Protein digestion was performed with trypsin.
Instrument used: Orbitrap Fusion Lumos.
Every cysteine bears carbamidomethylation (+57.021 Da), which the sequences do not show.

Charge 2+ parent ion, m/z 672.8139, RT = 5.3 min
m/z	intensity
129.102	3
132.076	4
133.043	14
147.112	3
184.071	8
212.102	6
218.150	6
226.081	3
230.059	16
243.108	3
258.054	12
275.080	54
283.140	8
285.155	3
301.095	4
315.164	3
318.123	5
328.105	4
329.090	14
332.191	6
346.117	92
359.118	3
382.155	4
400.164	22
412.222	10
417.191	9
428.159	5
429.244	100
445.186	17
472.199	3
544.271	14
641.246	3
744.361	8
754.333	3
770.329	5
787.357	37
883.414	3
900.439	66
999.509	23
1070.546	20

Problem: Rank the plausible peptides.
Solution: CNAVINEDPNAK (prob. 99%)

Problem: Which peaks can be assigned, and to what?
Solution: y1-H2O 129.102; a1 133.043; y1 147.112; internal PN 212.102; y2 218.150; b2-NH3 258.054; b2 275.080; internal PNA 283.140; internal NAV 285.155; y3-NH3 315.164; a3 318.123; b3-H2O 328.105; b3-NH3 329.090; y3 332.191; b3 346.117; internal NED 359.118; y4-NH3 412.222; a4 417.191; b4-NH3 428.159; y4 429.244; b4 445.186; internal INED 472.199; y5 544.271; y7-NH3 770.329; y7 787.357; y8-NH3 883.414; y8 900.439; y9 999.509; y10 1070.546

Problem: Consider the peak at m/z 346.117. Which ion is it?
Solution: m/z 346.117 = b3; the first 3 residues (CNA), charge 1+.